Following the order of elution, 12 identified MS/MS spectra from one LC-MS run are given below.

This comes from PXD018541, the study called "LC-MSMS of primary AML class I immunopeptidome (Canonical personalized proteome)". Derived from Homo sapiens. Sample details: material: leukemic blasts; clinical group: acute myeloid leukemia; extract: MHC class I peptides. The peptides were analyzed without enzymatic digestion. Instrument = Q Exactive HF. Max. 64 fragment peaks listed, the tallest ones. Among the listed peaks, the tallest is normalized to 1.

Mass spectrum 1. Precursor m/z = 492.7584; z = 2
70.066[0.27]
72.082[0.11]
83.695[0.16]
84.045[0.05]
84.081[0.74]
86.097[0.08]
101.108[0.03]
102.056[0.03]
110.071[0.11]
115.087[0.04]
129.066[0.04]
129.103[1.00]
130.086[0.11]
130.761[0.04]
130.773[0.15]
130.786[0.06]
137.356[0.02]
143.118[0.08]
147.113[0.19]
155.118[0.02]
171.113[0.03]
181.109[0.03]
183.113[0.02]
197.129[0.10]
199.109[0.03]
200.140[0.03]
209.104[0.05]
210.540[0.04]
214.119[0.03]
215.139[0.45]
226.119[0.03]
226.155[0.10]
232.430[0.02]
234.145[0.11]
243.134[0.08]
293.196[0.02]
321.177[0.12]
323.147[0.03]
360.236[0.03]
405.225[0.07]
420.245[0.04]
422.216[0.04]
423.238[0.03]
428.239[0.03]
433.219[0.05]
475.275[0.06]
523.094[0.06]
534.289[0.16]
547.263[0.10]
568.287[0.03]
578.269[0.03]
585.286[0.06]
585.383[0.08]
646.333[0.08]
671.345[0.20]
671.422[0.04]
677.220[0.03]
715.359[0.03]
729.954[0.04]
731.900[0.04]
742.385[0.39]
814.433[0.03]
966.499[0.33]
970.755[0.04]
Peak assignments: 72.082: V immonium, 84.045: E-H2O immonium, 84.081: K-NH3 immonium, 86.097: L/I immonium, 101.108: K immonium, 102.056: a1, 110.071: H immonium, 129.103: y1-H2O, 130.086: y1-NH3, 147.113: y1, 215.139: a2, 226.119: b4^2, 234.145: y2, 243.134: b2, 321.177: y3, 323.147: int(AHN), 420.245: y4, 422.216: int(AHNV), 428.239: y8^2, 433.219: b4-H2O, 534.289: y5, 547.263: b5-H2O, 646.333: b6-H2O, 671.345: y6, 742.385: y7
Proposed peptides:
1. EIAHNVSSK	99%
Intensity explained: 64%
Organism: Homo sapiens
Residues whose order the peaks leave open: none

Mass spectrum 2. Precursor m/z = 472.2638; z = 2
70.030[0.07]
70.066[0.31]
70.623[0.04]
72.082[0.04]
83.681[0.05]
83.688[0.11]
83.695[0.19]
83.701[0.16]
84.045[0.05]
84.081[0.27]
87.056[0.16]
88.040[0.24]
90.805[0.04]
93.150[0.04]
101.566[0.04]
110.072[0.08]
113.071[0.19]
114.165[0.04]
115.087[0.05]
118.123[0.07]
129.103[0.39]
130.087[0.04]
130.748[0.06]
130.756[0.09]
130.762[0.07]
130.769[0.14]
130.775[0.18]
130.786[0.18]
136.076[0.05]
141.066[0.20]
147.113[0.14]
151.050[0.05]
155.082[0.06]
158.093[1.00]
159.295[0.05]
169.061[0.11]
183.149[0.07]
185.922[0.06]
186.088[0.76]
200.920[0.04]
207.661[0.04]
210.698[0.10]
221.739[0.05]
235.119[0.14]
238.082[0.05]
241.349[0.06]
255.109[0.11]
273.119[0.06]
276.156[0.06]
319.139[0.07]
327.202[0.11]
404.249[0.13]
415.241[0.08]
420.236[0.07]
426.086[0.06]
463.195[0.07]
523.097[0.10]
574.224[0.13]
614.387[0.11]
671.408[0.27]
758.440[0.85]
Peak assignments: 70.066: P immonium, 84.045: E-H2O immonium, 84.081: K-NH3 immonium, 87.056: a1, 129.103: y1-H2O, 130.087: y1-NH3, 147.113: y1, 155.082: int(GP), 158.093: a2, 169.061: b2-NH3, 186.088: b2, 255.109: b3-H2O, 273.119: b3, 276.156: y2, 327.202: y6-H2O^2, 404.249: y3, 415.241: y8^2, 614.387: y5, 671.408: y6, 758.440: y7
Proposed peptides:
1. NASGPIKEK	99%
Intensity explained: 58%
Organism: Homo sapiens
Residues whose order the peaks leave open: P5-I6

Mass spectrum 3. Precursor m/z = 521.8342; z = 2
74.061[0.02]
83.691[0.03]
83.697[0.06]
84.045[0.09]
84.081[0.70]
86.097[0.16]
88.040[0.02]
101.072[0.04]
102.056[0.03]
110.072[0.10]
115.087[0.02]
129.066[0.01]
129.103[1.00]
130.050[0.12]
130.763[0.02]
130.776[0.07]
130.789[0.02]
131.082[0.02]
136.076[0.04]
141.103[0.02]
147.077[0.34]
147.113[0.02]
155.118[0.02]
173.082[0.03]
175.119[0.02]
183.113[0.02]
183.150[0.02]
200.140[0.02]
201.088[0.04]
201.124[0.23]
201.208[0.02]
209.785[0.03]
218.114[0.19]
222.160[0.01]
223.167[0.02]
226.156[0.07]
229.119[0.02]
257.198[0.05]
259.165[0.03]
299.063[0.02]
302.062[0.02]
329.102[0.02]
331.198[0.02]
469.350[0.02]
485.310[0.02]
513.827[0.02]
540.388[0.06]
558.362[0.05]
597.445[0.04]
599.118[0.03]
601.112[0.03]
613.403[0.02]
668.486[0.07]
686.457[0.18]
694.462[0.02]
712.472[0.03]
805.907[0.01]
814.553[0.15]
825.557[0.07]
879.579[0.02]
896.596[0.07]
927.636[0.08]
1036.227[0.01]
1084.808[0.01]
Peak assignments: 84.045: Q-NH3 immonium, 84.081: K-NH3 immonium, 86.097: L/I immonium, 88.040: a1, 101.072: Q immonium, 129.066: y1-H2O, 130.050: y1-NH3, 147.077: y1, 201.088: y2-NH3, 201.124: a2, 218.114: y2, 229.119: b2, 331.198: y3, 469.350: int(KKVI), 485.310: b4, 558.362: y5, 613.403: b5, 686.457: y6, 694.462: b6-H2O, 712.472: b6, 814.553: y7, 825.557: b7, 896.596: b8, 927.636: y8
Proposed peptides:
1. DIKKKVIAQ	99%
Intensity explained: 55%
Organism: Homo sapiens
Residues whose order the peaks leave open: none

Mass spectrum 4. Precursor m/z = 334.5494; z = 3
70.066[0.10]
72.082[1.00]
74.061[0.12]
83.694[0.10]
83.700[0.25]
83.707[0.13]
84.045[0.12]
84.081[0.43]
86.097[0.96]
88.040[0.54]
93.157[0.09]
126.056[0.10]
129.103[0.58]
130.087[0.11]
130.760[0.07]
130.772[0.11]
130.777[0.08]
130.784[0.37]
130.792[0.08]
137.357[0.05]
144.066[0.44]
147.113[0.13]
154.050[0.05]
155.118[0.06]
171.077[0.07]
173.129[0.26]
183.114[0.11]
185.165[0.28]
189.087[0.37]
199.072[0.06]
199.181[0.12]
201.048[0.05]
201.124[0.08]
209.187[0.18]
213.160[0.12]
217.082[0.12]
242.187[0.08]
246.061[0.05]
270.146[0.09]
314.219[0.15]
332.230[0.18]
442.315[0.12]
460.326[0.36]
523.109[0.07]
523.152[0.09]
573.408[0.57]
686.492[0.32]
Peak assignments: 72.082: V immonium, 74.061: y1^2, 84.081: K-NH3 immonium, 86.097: L/I immonium, 88.040: a1, 129.103: y1-H2O, 130.087: y1-NH3, 147.113: y1, 173.129: int(TV-CO), 183.114: int(TV-H2O), 185.165: int(VL-CO), 189.087: a2, 199.072: b2-H2O, 201.124: int(TV), 213.160: int(VL), 217.082: b2, 242.187: int(LK), 314.219: y3-H2O, 332.230: y3, 442.315: y4-H2O, 460.326: y4, 573.408: y5, 686.492: y6
Proposed peptides:
1. DTVLLKGKK	99%
Intensity explained: 71%
Organism: Homo sapiens
Residues whose order the peaks leave open: D1-T2, G7-K8

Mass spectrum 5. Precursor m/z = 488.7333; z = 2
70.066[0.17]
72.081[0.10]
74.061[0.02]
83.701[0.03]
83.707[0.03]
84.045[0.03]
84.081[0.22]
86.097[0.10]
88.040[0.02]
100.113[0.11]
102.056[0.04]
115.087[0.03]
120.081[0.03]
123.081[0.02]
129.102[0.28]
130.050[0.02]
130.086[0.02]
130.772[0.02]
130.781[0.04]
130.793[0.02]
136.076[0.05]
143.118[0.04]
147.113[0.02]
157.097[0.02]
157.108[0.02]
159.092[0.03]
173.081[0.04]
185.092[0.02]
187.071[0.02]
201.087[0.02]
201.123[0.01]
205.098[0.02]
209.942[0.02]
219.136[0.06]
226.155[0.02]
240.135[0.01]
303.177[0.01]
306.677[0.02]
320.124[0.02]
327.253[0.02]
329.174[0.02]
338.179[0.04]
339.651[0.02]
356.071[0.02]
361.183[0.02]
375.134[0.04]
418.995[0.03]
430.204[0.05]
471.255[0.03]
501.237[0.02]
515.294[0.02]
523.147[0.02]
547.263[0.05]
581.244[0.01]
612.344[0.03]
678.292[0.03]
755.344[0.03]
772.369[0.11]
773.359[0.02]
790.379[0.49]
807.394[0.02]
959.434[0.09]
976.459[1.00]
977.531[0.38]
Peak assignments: 84.045: E-H2O immonium, 88.040: D immonium, 102.056: E immonium, 159.092: W immonium, 205.098: y1, 320.124: y2, 329.174: b6^2, 430.204: b4, 501.237: b5, 547.263: y4, 755.344: b7-NH3, 772.369: b7, 976.459: precursor
Proposed peptides:
1. RSGEARDW	90%
Intensity explained: 33%
Organism: Homo sapiens
Residues whose order the peaks leave open: R1-E4

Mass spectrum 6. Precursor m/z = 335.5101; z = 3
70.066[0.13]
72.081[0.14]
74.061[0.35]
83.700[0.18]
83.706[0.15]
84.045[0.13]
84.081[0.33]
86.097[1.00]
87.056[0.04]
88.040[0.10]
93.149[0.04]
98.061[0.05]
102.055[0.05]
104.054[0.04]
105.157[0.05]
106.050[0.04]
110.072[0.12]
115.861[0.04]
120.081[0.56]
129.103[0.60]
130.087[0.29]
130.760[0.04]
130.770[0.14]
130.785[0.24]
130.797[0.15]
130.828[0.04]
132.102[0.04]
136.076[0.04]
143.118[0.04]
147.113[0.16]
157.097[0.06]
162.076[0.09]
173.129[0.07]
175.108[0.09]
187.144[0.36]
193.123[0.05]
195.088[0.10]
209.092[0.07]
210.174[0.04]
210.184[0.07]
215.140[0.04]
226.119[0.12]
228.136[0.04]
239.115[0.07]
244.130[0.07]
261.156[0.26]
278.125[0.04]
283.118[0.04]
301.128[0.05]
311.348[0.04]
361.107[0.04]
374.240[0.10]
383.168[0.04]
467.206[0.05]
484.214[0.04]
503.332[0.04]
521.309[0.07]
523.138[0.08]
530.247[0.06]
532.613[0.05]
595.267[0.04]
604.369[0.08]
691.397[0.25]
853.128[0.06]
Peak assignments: 74.061: y1^2, 84.081: K-NH3 immonium, 86.097: L/I immonium, 87.056: N immonium, 110.072: H immonium, 120.081: F immonium, 129.103: y1-H2O, 130.087: y1-NH3, 147.113: y1, 244.130: y2-NH3, 261.156: y2, 374.240: y3, 383.168: b4, 484.214: b5, 521.309: y4
Proposed peptides:
1. STHGTFLNK	99%
Intensity explained: 50%
Organism: Homo sapiens
Residues whose order the peaks leave open: S1-G4

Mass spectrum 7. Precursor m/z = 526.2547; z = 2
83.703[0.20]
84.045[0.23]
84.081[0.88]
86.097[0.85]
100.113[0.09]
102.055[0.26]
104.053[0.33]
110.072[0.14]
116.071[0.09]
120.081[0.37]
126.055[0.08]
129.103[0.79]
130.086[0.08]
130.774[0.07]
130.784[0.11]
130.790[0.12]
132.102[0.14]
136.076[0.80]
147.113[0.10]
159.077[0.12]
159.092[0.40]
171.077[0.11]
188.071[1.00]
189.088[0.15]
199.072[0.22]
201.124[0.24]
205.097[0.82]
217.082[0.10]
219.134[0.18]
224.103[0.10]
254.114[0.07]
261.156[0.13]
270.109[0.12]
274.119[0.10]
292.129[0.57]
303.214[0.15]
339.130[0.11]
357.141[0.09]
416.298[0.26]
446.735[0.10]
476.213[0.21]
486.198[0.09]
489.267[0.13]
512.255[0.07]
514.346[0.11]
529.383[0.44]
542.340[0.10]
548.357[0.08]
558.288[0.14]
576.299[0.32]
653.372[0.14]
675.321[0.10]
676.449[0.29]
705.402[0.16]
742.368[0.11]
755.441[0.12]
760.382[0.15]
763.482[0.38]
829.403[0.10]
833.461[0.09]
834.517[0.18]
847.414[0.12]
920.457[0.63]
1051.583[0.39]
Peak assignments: 84.081: K-NH3 immonium, 159.092: W immonium, 205.097: y1, 274.119: y2-H2O, 292.129: y2, 476.213: y4, 489.267: b5, 558.288: b6-H2O, 576.299: b6, 742.368: b8-H2O, 760.382: b8, 829.403: b9-H2O, 847.414: b9
Proposed peptides:
1. KSSSVSPSSW	90%
Intensity explained: 26%
Organism: Homo sapiens
Residues whose order the peaks leave open: K1-V5, P7-S8
Likely interfering peptide: ESASFLIRK, charge 2, m/z 525.80; its peaks: 147.113: y1, 217.082: b2, 303.214: y2, 416.298: y3, 529.383: y4, 676.449: y5, 763.482: y6, 834.517: y7

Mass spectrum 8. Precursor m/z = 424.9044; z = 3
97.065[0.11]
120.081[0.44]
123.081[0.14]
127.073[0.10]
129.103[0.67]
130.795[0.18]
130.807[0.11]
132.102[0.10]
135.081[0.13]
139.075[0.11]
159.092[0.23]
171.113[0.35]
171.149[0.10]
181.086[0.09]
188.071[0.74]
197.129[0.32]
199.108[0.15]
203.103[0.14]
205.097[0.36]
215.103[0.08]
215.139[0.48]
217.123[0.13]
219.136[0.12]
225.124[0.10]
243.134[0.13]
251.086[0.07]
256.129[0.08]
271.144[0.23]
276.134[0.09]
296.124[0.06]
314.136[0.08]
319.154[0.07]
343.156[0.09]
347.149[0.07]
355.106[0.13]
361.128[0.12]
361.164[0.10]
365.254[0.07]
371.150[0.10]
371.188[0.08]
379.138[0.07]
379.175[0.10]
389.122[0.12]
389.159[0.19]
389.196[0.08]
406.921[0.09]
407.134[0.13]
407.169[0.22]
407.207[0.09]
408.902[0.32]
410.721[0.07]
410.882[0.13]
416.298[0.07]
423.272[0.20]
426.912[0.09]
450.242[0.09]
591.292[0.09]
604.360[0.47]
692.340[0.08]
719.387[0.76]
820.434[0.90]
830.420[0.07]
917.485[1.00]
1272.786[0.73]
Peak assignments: 129.103: y1-H2O, 215.139: a2, 225.124: b2-H2O, 243.134: b2, 296.124: int(PTD-H2O), 314.136: int(PTD), 410.721: y7^2, 416.298: y3, 450.242: y8-H2O^2, 604.360: y5, 719.387: y6, 820.434: y7, 917.485: y8
Proposed peptides:
1. ELLPTDGMIRK	99%
Intensity explained: 37%
Organism: Homo sapiens
Residues whose order the peaks leave open: E1-L2, G7-M8, I9-K11

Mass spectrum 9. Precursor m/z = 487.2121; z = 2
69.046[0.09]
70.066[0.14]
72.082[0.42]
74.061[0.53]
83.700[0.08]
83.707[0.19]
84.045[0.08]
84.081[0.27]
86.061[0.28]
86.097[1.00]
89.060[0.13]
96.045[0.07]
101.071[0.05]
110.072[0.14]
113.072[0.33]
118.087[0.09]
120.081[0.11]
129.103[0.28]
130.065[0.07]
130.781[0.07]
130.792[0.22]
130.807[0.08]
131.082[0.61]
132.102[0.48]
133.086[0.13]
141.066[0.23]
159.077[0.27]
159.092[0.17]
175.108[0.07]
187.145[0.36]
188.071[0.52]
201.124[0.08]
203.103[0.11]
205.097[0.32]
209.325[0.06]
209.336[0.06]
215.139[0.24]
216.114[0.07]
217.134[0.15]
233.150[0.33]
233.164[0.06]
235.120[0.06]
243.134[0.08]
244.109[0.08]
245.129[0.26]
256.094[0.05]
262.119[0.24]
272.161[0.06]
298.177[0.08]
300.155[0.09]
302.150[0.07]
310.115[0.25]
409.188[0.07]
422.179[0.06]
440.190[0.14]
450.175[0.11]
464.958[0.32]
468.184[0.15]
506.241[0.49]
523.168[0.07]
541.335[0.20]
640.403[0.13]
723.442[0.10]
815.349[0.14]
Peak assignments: 70.066: P immonium, 74.061: T immonium, 110.072: H immonium, 120.081: F immonium, 131.082: a2, 141.066: b2-H2O, 159.077: b2, 159.092: W immonium, 205.097: y1, 244.109: y2-H2O, 256.094: b3-H2O, 262.119: y2, 302.150: int(PFG), 310.115: int(DGH), 409.188: y3, 440.190: a5, 450.175: b5-H2O, 468.184: b5, 506.241: y4, 815.349: y7
Proposed peptides:
1. GTDGHPFGW	99%
Intensity explained: 35%
Organism: Homo sapiens
Residues whose order the peaks leave open: G1-T2, D3-H5

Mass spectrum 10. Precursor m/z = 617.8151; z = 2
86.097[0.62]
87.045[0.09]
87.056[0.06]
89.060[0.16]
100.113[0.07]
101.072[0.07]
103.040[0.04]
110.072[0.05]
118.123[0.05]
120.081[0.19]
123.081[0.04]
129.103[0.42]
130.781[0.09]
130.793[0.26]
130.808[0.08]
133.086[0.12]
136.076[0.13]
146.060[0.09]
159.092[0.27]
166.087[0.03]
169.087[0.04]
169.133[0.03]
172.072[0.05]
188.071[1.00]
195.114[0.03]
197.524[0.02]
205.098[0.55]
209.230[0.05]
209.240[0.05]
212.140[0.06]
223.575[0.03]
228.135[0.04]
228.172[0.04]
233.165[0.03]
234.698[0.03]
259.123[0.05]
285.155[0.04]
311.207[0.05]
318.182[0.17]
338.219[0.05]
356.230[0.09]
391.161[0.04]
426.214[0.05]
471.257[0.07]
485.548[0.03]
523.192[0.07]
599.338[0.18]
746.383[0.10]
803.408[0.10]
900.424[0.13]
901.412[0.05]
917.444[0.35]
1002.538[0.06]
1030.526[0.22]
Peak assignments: 86.097: L/I immonium, 87.056: N immonium, 101.072: Q immonium, 120.081: F immonium, 159.092: W immonium, 172.072: int(GN), 205.098: y1, 228.135: int(VQ), 228.172: b2, 285.155: int(GNL), 318.182: y2, 338.219: b3-H2O, 356.230: b3, 391.161: int(QDF), 471.257: b4, 746.383: b6, 803.408: b7, 900.424: b8-NH3, 917.444: b8, 1002.538: a9, 1030.526: b9
Proposed peptides:
1. KVQDFQGNLW	99%
Intensity explained: 48%
Organism: Homo sapiens
Residues whose order the peaks leave open: K1-V2, F5-Q6

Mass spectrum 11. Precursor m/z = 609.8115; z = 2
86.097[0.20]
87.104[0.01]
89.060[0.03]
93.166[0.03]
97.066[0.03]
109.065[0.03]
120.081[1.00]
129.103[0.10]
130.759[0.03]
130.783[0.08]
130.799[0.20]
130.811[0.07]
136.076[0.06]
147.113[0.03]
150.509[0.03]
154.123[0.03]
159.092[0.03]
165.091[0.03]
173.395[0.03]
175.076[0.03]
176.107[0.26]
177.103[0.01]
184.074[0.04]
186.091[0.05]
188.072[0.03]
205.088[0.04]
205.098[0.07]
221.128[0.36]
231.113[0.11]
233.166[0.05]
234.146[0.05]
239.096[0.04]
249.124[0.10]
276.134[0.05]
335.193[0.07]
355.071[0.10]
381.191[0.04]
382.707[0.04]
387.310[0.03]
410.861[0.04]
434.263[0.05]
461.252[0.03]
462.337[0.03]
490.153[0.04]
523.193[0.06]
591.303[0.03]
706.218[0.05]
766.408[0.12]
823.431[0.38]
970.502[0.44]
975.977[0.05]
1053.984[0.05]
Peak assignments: 120.081: F immonium, 129.103: y1-H2O, 147.113: y1, 177.103: int(FG-CO), 205.098: int(FG), 221.128: a2, 231.113: b2-H2O, 234.146: y2, 249.124: b2, 276.134: int(FQ), 335.193: y3, 434.263: y4, 766.408: y7, 823.431: y8, 970.502: y9
Proposed peptides:
1. FTFGGFQVTSK	99%
Intensity explained: 59%
Organism: Homo sapiens
Residues whose order the peaks leave open: F1-T2, G5-Q7

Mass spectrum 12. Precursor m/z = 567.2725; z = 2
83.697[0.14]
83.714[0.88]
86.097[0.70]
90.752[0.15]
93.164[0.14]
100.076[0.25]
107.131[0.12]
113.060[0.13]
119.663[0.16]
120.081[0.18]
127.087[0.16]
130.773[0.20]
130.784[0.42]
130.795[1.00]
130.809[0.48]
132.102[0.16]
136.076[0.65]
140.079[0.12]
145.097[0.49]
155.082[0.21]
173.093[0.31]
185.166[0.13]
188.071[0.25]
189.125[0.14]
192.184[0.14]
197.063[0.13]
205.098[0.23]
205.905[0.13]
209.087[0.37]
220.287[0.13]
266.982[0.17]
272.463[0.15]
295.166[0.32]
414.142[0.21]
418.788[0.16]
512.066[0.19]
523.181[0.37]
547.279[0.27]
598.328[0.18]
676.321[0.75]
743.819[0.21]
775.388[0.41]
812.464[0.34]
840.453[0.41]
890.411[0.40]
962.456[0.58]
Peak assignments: 145.097: a2, 155.082: b2-H2O, 173.093: b2, 205.098: y1, 547.279: y3, 676.321: y4, 775.388: y5, 890.411: y6
Proposed peptides:
1. ATADVEWRW	99%
Intensity explained: 22%
Organism: Homo sapiens
Residues whose order the peaks leave open: A1-T2, W7-R8